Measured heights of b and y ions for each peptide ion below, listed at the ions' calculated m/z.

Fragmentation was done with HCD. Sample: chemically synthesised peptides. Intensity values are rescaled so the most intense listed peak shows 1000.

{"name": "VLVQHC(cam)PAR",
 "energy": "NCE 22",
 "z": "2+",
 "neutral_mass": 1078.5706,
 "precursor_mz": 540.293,
 "peak_list": {"175.119": [102, "y1"],"213.160": [508, "b2"],"312.228": [128, "b3"],"343.209": [231, "y3"],"384.682": [194, "y6++"],"434.216": [1000, "y7++"],"440.287": [103, "b4"],"490.758": [300, "y8++"],"503.239": [208, "y4"],"577.346": [226, "b5"],"640.298": [411, "y5"],"737.376": [184, "b6"],"768.357": [412, "y6"],"867.425": [310, "y7"],"905.466": [91, "b8"]}}

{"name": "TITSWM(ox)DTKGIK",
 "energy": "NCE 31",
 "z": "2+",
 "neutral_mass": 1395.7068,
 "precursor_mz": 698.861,
 "peak_list": {"147.113": [308, "y1"],"215.139": [833, "b2"],"316.187": [194, "b3"],"317.218": [210, "y3"],"445.313": [53, "y4"],"497.755": [262, "y8++"],"541.271": [309, "y9++"],"546.361": [212, "y5"],"591.795": [915, "y10++"],"648.337": [159, "y11++"],"661.388": [208, "y6"],"808.423": [424, "y7"],"994.503": [390, "y8"],"1081.535": [477, "y9"],"1182.582": [1000, "y10"],"1250.609": [47, "b11"]}}

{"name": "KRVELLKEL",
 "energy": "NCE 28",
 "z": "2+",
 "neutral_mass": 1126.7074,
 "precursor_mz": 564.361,
 "peak_list": {"132.102": [58, "y1"],"261.145": [54, "y2"],"285.203": [25, "b2"],"370.245": [28, "b6++"],"389.239": [133, "y3"],"434.292": [386, "b7++"],"498.814": [1000, "b8++"],"502.324": [24, "y4"],"513.314": [42, "b4"],"626.398": [89, "b5"],"739.482": [461, "b6"],"867.577": [444, "b7"]}}

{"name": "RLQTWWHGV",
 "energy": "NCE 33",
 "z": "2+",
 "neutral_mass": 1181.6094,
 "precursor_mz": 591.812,
 "peak_list": {"118.086": [37, "y1"],"175.108": [36, "y2"],"312.167": [421, "y3"],"343.193": [28, "b5++"],"398.251": [53, "b3"],"498.246": [33, "y4"],"499.299": [101, "b4"],"504.762": [185, "b7++"],"533.273": [439, "b8++"],"685.378": [509, "b5"],"871.457": [1000, "b6"],"1008.516": [35, "b7"]}}

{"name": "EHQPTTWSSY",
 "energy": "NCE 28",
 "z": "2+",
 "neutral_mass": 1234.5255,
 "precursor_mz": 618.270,
 "peak_list": {"182.081": [979, "y1"],"267.109": [350, "b2"],"269.113": [1000, "y2"],"297.138": [4, "b5++"],"356.145": [191, "y3"],"395.167": [507, "b3"],"440.701": [64, "b7++"],"484.217": [35, "b8++"],"492.220": [18, "b4"],"527.733": [8, "b9++"],"542.225": [51, "y4"],"593.268": [72, "b5"],"694.315": [171, "b6"],"841.373": [27, "y7"],"880.395": [248, "b7"],"967.427": [155, "b8"],"1054.459": [70, "b9"]}}

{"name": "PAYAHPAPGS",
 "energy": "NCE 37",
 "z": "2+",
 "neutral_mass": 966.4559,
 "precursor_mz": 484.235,
 "peak_list": {"106.050": [25, "y1"],"163.071": [13, "y2"],"169.097": [208, "b2"],"260.124": [1000, "y3"],"270.632": [82, "b5++"],"319.158": [63, "b6++"],"331.161": [52, "y4"],"332.160": [164, "b3"],"354.677": [61, "b7++"],"403.198": [155, "b4"],"403.203": [155, "b8++"],"428.214": [99, "y5"],"431.714": [4, "b9++"],"540.257": [516, "b5"],"565.273": [21, "y6"],"636.310": [15, "y7"],"637.309": [108, "b6"],"708.346": [91, "b7"],"799.373": [35, "y8"],"862.421": [6, "b9"],"870.410": [51, "y9"]}}

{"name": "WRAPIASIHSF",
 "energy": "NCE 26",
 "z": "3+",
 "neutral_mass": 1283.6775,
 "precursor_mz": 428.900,
 "peak_list": {"166.086": [836, "y1"],"253.118": [81, "y2"],"256.142": [423, "b4++"],"295.650": [75, "y5++"],"348.203": [64, "b6++"],"390.177": [403, "y3"],"414.225": [792, "b3"],"503.261": [180, "y4"],"560.307": [69, "b10++"],"590.293": [590, "y5"],"624.362": [619, "b5"],"661.330": [1000, "y6"],"695.399": [127, "b6"]}}

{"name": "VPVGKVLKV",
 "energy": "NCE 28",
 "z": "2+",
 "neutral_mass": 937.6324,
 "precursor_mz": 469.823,
 "peak_list": {"118.086": [8, "y1"],"197.128": [111, "b2"],"246.181": [34, "y2"],"296.197": [17, "b3"],"322.229": [4, "y6++"],"353.218": [5, "b4"],"359.265": [12, "y3"],"371.763": [19, "y7++"],"411.284": [82, "b8++"],"420.289": [1000, "y8++"],"458.334": [12, "y4"],"481.313": [20, "b5"],"580.382": [9, "b6"],"586.429": [8, "y5"],"643.450": [142, "y6"],"693.466": [27, "b7"],"742.519": [163, "y7"],"821.561": [8, "b8"],"839.571": [121, "y8"]}}

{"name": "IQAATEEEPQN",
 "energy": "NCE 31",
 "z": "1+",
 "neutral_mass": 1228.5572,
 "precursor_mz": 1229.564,
 "peak_list": {"242.150": [182, "b2"],"261.119": [127, "y2"],"313.187": [278, "b3"],"358.172": [1000, "y3"],"384.224": [128, "b4"],"743.357": [102, "b7"],"872.400": [91, "b8"]}}

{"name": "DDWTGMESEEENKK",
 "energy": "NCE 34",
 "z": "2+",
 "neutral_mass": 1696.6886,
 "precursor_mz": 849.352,
 "peak_list": {"147.113": [302, "y1"],"231.061": [256, "b2"],"275.208": [161, "y2"],"389.251": [367, "y3"],"417.140": [416, "b3"],"518.293": [245, "y4"],"575.210": [122, "b5"],"590.761": [146, "y10++"],"641.285": [278, "y11++"],"647.336": [306, "y5"],"706.250": [36, "b6"],"734.325": [128, "y12++"],"776.378": [167, "y6"],"863.411": [591, "y7"],"992.453": [476, "y8"],"1123.494": [201, "y9"],"1180.515": [1000, "y10"],"1281.563": [536, "y11"]}}

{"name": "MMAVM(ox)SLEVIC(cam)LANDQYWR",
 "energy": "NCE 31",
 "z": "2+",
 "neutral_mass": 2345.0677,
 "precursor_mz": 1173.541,
 "peak_list": {"175.119": [245, "y1"],"263.088": [419, "b2"],"334.125": [1000, "b3"],"361.198": [185, "y2"],"433.194": [174, "b4"],"524.262": [147, "y3"],"652.320": [845, "y4"],"881.390": [487, "y6"],"909.388": [137, "b8"],"952.427": [956, "y7"],"1065.511": [496, "y8"],"1225.542": [780, "y9"],"1338.626": [836, "y10"],"1437.694": [448, "y11"],"1566.737": [202, "y12"]}}

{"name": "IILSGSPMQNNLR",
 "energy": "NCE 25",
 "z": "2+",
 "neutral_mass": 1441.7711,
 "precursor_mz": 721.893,
 "peak_list": {"175.119": [40, "y1"],"227.175": [761, "b2"],"288.203": [26, "y2"],"340.259": [194, "b3"],"402.246": [22, "y3"],"427.292": [89, "b4"],"436.724": [168, "y7++"],"484.313": [33, "b5"],"508.751": [48, "y9++"],"516.289": [62, "y4"],"552.267": [90, "y10++"],"571.345": [105, "b6"],"608.809": [725, "y11++"],"644.347": [57, "y5"],"665.351": [63, "y12++"],"775.388": [35, "y6"],"799.438": [13, "b8"],"872.441": [1000, "y7"],"927.497": [13, "b9"],"959.473": [216, "y8"],"1016.494": [461, "y9"],"1041.540": [12, "b10"],"1103.526": [746, "y10"],"1216.610": [687, "y11"],"1329.694": [14, "y12"]}}